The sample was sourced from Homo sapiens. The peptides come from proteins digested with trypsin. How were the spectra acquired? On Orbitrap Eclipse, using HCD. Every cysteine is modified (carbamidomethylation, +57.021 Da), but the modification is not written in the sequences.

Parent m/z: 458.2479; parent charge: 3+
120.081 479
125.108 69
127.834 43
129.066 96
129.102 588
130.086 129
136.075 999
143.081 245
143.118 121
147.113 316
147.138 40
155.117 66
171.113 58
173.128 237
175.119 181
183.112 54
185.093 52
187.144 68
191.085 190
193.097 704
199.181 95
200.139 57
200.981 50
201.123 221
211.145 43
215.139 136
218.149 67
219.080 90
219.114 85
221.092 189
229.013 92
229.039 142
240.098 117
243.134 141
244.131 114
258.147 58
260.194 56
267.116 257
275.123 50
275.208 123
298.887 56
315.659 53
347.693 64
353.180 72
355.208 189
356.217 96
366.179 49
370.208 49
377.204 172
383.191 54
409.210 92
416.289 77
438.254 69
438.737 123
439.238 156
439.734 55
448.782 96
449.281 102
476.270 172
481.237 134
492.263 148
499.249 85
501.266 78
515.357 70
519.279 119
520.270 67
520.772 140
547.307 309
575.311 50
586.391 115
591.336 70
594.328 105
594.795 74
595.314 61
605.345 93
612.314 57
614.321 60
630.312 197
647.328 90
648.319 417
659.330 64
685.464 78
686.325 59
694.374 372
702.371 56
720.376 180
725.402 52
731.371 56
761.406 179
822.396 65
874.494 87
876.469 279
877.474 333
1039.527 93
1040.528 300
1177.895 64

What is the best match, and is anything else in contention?
* QQLELLEEDKK [0.99]

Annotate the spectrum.
147.113: y1 +K
275.208: y2 +K
519.279: y4 +ED
648.319: y5 +E
761.406: y6 +L
874.494: y7 +L
370.208: b3 +QQL
499.249: b4 +E
129.102: y1-H2O
130.086: y1-NH3
501.266: y4-H2O
630.312: y5-H2O
315.659: y5-H2O²⁺
614.321: y10-NH3²⁺
240.098: b2-NH3
353.180: b3-NH3
481.237: b4-H2O
594.328: b5-H2O
595.314: b5-NH3

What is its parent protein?
Shootin-1 (SHTN1, A0MZ66), residues 308 to 318.

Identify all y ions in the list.
y1, y2, y4, y5, y6 and y7.

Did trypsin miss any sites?
Missed after K10; count 1.

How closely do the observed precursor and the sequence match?
Calculation gives m/z 458.2488, hence an error of -2.0 ppm.